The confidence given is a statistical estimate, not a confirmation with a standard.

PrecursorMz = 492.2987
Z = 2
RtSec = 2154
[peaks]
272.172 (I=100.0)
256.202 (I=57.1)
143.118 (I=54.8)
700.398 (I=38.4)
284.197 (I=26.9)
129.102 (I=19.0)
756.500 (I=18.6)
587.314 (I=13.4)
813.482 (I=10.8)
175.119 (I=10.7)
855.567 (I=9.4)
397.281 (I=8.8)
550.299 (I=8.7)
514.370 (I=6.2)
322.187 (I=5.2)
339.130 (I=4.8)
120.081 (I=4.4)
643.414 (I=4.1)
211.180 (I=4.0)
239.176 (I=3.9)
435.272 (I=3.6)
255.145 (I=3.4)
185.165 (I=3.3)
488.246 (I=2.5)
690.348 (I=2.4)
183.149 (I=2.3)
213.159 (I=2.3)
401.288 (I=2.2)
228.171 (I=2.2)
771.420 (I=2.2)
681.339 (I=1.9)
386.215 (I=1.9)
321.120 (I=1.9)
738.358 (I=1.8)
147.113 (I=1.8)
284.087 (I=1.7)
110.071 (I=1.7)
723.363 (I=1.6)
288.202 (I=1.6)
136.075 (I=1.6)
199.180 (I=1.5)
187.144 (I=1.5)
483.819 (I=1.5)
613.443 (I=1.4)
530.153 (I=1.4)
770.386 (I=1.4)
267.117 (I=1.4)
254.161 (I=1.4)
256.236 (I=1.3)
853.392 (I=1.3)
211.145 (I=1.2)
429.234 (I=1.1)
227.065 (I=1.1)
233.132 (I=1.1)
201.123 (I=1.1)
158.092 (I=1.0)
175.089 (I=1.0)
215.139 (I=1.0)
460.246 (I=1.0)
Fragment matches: 143.12 a(1), 158.09 y(1)-NH3, 175.12 y(1), 185.17 internal-IV-CO, 201.12 internal-VT, 213.16 internal-IV, 254.16 y(2)-H2O, 255.15 y(2)-NH3, 256.20 a(2), 272.17 y(2), 284.20 b(2), 397.28 b(3), 429.23 internal-IVTD, 488.25 y(4), 587.31 y(5), 700.40 y(6), 813.48 y(7)
Hits:
  [+57.0215]-LLIVTDPR	probable
Error: +1.7 ppm
Share of listed intensity explained: 71%
Bond coverage: 6 of 7
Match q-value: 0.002
Order taken from the database: T5-D6

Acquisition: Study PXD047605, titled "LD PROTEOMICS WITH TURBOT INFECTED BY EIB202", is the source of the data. Taxon: Scophthalmus maximus. Cleaved with trypsin. Acquisition: HCD on Q Exactive HF.